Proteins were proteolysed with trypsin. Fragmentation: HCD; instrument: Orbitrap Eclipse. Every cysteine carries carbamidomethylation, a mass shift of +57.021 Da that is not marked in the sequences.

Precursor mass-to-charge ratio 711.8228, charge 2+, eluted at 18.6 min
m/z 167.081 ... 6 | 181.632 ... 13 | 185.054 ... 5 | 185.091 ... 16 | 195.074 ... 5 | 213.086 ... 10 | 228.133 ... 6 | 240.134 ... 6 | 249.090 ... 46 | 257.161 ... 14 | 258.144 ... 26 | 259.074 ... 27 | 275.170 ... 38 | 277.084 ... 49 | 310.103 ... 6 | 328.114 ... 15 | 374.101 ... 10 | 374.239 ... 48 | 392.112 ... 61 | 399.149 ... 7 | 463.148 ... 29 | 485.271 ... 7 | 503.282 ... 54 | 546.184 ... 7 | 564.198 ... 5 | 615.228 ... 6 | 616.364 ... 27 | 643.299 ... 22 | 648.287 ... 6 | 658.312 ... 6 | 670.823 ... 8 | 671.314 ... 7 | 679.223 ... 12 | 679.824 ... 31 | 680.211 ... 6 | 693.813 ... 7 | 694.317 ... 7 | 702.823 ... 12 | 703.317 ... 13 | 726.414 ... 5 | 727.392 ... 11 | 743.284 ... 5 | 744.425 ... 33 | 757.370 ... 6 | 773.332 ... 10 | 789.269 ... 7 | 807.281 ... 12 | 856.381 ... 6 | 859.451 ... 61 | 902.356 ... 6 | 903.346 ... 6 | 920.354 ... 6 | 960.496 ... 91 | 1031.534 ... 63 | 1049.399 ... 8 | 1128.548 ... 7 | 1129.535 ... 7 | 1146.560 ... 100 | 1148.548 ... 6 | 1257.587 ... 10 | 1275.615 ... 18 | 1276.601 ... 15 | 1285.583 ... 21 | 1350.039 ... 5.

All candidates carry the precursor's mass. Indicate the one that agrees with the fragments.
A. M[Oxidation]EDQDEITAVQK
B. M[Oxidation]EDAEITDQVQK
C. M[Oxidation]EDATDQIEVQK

C
Matches among the b and y ions: 8 for A, 10 for B and 16 for C.

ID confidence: secure
Fragment matches: 1146.560 y10+, 960.496 y8+, 1031.534 y9+, 392.112 b3+, 859.451 y7+, 503.282 y4+, 277.084 b2+, 374.239 y3+, 249.090 a2+, 275.170 y2+, 744.425 y6+, 679.824 parent-CH4SO++, 463.148 b4+, 259.074 b2-H2O+, 616.364 y5+, 258.144 y2-NH3+, 328.114 b3-CH4SO+, 257.161 y2-H2O+, 702.823 parent-H2O++, 807.281 b7+, 679.223 b6+, 727.392 y6-NH3+, 1257.587 y11-H2O+, 213.086 b2-CH4SO+, 374.101 b3-H2O+, 1049.399 b9+, 789.269 b7-H2O+, 1129.535 y10-NH3+, 485.271 y4-H2O+, 1128.548 y10-H2O+, 546.184 b5-H2O+, 399.149 b4-CH4SO+, 228.133 internal VQ, 902.356 b8-H2O+, 903.346 b8-NH3+, 615.228 b6-CH4SO+, 726.414 y6-H2O+, 564.198 b5+, 743.284 b7-CH4SO+